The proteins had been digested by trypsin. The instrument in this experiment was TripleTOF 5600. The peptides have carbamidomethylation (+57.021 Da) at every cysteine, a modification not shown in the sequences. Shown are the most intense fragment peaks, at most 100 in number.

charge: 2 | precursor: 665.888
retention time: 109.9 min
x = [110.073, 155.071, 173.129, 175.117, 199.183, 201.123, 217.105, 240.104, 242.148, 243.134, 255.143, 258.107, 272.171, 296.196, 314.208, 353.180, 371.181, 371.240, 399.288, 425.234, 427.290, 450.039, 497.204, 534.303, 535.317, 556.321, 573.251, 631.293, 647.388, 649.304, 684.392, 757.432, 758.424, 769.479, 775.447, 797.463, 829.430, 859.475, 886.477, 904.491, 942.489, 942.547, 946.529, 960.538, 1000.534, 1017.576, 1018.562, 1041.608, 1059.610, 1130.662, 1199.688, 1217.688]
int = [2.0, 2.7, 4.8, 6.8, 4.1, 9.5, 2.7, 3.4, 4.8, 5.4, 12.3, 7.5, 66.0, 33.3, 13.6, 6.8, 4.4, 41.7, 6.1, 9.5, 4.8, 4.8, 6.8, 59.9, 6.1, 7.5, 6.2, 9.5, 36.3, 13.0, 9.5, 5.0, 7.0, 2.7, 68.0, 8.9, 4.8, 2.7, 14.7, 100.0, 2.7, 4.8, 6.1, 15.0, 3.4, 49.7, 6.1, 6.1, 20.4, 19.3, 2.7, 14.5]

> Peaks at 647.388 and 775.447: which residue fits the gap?
The gap comes to 128.059. The residue that fits is glutamine (Q), residue mass 128.059.

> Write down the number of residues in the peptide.
11 amino acid residues.

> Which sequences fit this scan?
LSLLEQIYVPR - very strong, 99%

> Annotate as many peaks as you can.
[(175.117, "y1"), (272.171, "y2"), (371.240, "y3"), (534.303, "y4"), (647.388, "y5"), (775.447, "y6"), (904.491, "y7"), (1017.576, "y8"), (1130.662, "y9"), (1217.688, "y10"), (201.123, "b2"), (314.208, "b3"), (427.290, "b4"), (684.392, "b6"), (797.463, "b7"), (960.538, "b8"), (1059.610, "b9"), (255.143, "y2-17"), (758.424, "y6-17"), (886.477, "y7-18"), (1000.534, "y8-17"), (1199.688, "y10-18"), (296.196, "b3-18"), (1041.608, "b9-18"), (173.129, "a2"), (769.479, "a7"), (242.148, "internal QI"), (243.134, "internal LE"), (258.107, "internal EQ")]

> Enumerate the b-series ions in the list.
b2, b3, b4, b6, b7, b8 and b9.

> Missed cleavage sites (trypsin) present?
The peptide contains none.

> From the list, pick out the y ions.
y1, y2, y3, y4, y5, y6, y7, y8, y9 and y10.